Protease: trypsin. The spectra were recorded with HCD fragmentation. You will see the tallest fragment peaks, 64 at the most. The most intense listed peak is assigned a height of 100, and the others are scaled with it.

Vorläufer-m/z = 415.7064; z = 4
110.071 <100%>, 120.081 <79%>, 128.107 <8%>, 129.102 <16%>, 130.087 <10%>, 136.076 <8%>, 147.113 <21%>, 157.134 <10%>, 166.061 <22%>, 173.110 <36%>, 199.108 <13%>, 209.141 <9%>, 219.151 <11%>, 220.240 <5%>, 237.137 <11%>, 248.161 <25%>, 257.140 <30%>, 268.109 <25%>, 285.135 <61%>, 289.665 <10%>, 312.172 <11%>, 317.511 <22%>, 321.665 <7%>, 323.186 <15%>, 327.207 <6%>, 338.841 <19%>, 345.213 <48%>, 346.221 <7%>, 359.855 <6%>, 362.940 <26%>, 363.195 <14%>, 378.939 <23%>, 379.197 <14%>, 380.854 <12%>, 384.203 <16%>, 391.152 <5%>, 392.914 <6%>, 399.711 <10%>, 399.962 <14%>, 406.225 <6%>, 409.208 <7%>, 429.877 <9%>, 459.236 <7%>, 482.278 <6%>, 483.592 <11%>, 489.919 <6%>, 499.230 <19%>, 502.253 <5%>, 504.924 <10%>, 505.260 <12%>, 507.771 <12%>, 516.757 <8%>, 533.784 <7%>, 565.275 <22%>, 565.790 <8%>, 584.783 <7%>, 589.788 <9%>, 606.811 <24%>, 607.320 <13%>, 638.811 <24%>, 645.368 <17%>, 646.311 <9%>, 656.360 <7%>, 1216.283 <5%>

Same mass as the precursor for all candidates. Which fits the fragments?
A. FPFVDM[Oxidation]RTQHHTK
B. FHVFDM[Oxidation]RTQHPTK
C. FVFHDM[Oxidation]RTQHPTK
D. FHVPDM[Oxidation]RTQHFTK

Option B. Count the b and y ions that match: 3 for A, 12 for B, 9 for C and 7 for D.

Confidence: 99%
Peak identities: 147.113 y1 +K, 248.161 y2 +T, 345.213 y3 +P, 173.110 y3^2, 482.278 y4 +H, 338.841 y8^3, 565.275 y9^2 +D, 638.811 y10^2 +F, 459.236 y11^3 +V, 504.924 y12^3 +H, 378.939 y12^4, 285.135 b2 +FH, 384.203 b3 +V, 129.102 y1-18, 130.087 y1-17, 327.207 y3-18, 606.811 y10-64^2, 257.140 a2, 399.711 precursor-64^4, 199.108 PT internal, 209.141 HV-28 internal, 237.137 HV internal, 499.230 HVFD internal, 110.071 H immonium, 120.081 F immonium, 399.962 precursor-64^4 isotope, 505.260 y12^3 isotope